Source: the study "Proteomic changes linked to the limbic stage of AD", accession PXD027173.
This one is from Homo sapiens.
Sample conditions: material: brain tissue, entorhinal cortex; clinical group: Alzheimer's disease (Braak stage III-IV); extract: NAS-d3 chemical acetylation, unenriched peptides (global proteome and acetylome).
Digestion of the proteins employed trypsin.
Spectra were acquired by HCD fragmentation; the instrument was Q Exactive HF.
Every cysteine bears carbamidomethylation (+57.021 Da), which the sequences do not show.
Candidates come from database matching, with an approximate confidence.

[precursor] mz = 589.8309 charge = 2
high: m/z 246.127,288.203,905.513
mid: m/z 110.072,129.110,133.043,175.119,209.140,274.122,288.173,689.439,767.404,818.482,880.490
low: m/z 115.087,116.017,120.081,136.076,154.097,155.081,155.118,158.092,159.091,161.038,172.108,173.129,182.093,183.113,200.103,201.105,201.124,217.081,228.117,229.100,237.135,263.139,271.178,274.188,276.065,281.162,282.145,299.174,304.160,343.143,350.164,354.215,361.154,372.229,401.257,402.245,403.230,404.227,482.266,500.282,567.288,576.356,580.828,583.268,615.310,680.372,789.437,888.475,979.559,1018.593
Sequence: QAVLSLYATGR, almost certain
Modifications: none | Molecular formula: C52H87N15O16 | Theoretical neutral mass: 1177.6455 Da | Matched intensity: 21% | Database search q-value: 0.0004 | Precursor neutral mass: 1177.647 Da | Cleavage: one end was not made by the enzyme
Ion assignments:
- Imm-Y, 136.076
- y1-NH3, 158.092
- a2, 172.108
- y1, 175.119
- b2-H2O, 182.093
- b2, 200.103
- a3, 271.178
- b3-H2O, 281.162
- b3-NH3, 282.145
- b3, 299.174
- y4, 404.227
- b5-NH3, 482.266
- y5, 567.288
- p-H2O++, 580.828
- y6, 680.372
- y7, 767.404
- y8, 880.490
- y9, 979.559